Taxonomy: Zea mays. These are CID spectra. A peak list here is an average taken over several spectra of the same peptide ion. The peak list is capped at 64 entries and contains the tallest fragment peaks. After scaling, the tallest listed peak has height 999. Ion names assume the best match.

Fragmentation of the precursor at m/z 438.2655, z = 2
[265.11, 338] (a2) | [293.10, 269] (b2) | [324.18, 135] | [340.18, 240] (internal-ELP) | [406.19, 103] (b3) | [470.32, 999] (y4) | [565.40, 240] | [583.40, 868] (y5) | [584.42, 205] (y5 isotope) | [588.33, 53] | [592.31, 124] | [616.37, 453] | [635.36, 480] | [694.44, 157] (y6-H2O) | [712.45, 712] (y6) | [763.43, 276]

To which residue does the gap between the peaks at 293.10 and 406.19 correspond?
Gap 113.09: leucine or isoleucine (L/I), residue mass 113.08.

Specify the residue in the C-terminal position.
Lysine, K.

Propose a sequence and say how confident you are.
YELPIIK, probability 98%

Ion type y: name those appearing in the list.
y4, y5 and y6.

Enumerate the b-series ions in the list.
b2 and b3.